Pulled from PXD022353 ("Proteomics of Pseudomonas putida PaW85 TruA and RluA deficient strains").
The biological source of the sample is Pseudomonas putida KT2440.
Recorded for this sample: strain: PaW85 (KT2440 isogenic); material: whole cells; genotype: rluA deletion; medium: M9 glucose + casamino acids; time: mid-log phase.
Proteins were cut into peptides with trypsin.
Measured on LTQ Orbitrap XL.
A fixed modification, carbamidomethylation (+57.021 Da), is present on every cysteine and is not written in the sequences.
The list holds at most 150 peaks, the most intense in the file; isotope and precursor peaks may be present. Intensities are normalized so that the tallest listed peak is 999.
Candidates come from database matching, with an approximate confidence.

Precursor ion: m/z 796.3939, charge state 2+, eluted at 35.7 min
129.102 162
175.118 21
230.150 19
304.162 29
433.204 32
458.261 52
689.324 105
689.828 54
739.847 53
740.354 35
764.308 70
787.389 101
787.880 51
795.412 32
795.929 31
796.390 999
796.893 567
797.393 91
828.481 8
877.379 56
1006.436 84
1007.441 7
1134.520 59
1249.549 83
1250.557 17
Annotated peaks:
175.118 y1
230.150 int TK
304.162 y2
433.204 y3
458.261 b4
689.324 y11^2
689.828 y11^2 iso1
739.847 y12^2
740.354 y12^2 iso1
764.308 y6
787.389 precursor-18^2
787.880 precursor-17^2
796.390 precursor^2
796.893 precursor^2 iso1
797.393 precursor^2 iso2
828.481 b7
877.379 y7
1006.436 y8
1007.441 y8 iso1
1134.520 y9
1249.549 y10
1250.557 y10 iso1
First choice: LTKDKEISEDEER
Estimated probability: 99%
Runners-up: n/a
PTMs: none | Molecular formula: C65H110N18O28 | Error: -0.3 ppm | Cleavages seen: 10 of 12 | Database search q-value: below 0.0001 | Protein match: Ribosome-recycling factor (frr, Q88MH7) | Residues: 142-154 | Neutral mass: 1590.773 Da | Order not shown by the fragments: S8-D10